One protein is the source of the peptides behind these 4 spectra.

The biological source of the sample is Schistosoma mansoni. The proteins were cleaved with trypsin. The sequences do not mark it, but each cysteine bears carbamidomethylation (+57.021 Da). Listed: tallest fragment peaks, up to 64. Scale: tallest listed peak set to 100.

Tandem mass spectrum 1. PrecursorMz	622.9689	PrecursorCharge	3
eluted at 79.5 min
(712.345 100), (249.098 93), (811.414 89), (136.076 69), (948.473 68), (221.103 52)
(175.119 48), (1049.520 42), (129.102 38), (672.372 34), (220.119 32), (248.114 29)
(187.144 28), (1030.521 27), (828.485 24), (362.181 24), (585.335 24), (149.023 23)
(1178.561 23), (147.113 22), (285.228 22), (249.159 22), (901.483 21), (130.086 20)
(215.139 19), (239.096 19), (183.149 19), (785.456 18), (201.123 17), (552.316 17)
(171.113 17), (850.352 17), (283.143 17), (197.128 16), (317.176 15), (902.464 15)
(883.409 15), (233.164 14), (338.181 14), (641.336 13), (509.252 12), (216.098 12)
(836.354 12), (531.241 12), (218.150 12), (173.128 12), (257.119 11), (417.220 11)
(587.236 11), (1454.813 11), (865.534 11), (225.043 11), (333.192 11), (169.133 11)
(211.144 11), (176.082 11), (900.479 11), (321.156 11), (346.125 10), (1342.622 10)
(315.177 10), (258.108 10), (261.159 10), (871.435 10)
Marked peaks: 136.076 Imm-Y; 175.119 y1; 187.144 int(TI-CO); 197.128 int(TI-H2O); 215.139 int(TI); 233.164 int(LF-CO); 248.114 b2-H2O; 249.098 b2-NH3; 261.159 int(LF); 321.156 y2-NH3; 338.181 y2; 362.181 b3-NH3; 509.252 b4-NH3; 552.316 y4; 712.345 y5; 811.414 y6; 948.473 y7; 1049.520 y8; 1178.561 y9
ID: QHLFYETHVCTIYR
Posterior probability: 99%
Other contenders: none found

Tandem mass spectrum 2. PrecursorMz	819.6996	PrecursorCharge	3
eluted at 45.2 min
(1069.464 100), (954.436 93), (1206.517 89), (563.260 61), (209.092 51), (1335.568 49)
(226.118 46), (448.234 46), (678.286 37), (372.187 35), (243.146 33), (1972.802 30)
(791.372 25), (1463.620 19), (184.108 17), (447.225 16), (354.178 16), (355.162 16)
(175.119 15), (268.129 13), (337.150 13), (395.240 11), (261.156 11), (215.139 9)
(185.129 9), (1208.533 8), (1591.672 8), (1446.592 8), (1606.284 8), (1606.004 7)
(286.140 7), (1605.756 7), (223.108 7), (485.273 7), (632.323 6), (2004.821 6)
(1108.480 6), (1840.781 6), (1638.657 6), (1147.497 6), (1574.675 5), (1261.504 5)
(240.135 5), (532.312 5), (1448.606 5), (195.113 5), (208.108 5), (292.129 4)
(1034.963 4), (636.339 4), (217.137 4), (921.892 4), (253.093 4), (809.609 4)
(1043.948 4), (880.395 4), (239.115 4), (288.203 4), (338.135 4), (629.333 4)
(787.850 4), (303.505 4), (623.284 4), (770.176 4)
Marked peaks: 175.119 y1; 226.118 b2-NH3; 243.146 b2; 253.093 int(HD); 288.203 y2; 292.129 int(YQ); 354.178 b3-H2O; 355.162 b3-NH3; 372.187 b3; 448.234 y3; 485.273 b4; 563.260 y4; 678.286 y5; 791.372 y6; 954.436 y7; 1069.464 y8; 1206.517 y9; 1335.568 y10; 1446.592 y11-NH3; 1463.620 y11; 1591.672 y12; 1972.802 y15
ID: NKEIMSYQQEHDYIDDCLR
Posterior probability: 99%
Other contenders: none found

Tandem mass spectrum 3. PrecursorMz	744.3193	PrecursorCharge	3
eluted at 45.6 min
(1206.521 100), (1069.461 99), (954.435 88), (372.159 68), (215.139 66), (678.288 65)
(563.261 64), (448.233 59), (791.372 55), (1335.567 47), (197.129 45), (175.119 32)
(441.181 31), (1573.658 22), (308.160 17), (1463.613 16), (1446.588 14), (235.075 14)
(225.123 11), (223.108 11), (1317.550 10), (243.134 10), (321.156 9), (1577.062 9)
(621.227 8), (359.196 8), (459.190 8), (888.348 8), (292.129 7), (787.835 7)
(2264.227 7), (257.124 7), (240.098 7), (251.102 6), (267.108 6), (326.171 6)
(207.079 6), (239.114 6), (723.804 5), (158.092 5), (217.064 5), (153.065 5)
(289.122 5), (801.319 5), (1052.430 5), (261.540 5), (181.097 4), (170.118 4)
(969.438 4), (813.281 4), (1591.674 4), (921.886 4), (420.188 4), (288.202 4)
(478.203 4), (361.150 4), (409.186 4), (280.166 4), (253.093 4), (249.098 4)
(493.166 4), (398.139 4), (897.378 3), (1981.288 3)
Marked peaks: 158.092 y1-NH3; 175.119 y1; 207.079 int(M(ox)S-CO); 215.139 a2; 217.064 int(M(ox)S-H2O); 223.108 int(SY-CO); 225.123 b2-H2O; 235.075 int(M(ox)S); 239.114 int(EH-CO); 243.134 b2; 249.098 int(EH-H2O); 251.102 int(SY); 253.093 int(HD); 257.124 int(QQ); 267.108 int(EH); 288.202 y2; 292.129 int(YQ); 326.171 b3-CH4SO; 372.159 b3-H2O; 398.139 int(M(ox)SY); 420.188 int(YQQ); 448.233 y3; 459.190 b4-H2O; 563.261 y4; 678.288 y5; 723.804 y11-NH3^2; 787.835 y12-NH3^2; 791.372 y6; 954.435 y7; 1052.430 y8-NH3; 1069.461 y8; 1206.521 y9; 1317.550 y10-H2O; 1335.567 y10; 1446.588 y11-NH3; 1463.613 y11; 1573.658 y12-H2O; 1591.674 y12
ID: EIM(ox)SYQQEHDYIDDCLR
Posterior probability: 99%
Other contenders: none found

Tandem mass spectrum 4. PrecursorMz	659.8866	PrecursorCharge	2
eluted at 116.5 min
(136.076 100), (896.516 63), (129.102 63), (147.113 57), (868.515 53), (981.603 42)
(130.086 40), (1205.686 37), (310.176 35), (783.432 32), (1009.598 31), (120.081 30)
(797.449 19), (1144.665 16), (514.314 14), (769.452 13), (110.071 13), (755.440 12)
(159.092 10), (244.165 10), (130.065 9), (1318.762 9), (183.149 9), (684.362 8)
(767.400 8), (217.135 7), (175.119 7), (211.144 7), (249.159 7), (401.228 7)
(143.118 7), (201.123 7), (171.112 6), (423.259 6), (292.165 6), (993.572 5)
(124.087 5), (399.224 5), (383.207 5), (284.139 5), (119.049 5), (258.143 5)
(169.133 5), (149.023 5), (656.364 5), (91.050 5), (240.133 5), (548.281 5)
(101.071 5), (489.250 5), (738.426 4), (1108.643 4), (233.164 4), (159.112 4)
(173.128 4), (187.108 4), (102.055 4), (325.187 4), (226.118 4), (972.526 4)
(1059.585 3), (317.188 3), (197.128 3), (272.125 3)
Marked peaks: 120.081 Imm-F; 129.102 y1-H2O; 130.086 y1-NH3; 136.076 Imm-Y; 147.113 y1; 159.092 Imm-W; 183.149 a2; 211.144 b2; 284.139 int(PW); 292.165 y2-H2O; 310.176 y2; 383.207 int(PWV); 399.224 b6^2; 401.228 int(PFR); 423.259 y3; 514.314 b4; 684.362 int(PFRPW); 769.452 a6; 783.432 int(PFRPWV); 797.449 b6; 868.515 a7; 896.516 b7; 981.603 a8; 1009.598 b8; 1108.643 y8; 1205.686 y9; 1318.762 prec
ID: IPFRPWVLYK
Posterior probability: 99%
Other contenders: none found

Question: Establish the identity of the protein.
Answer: DUF3800 domain-containing protein (G4LX23).

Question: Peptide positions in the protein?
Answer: NKEIMSYQQEHDYIDDCLR (3-21), EIMSYQQEHDYIDDCLR (5-21), QHLFYETHVCTIYR (27-40), IPFRPWVLYK (89-98).

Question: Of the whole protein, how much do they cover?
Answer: They cover 43 of 300 residues (14%).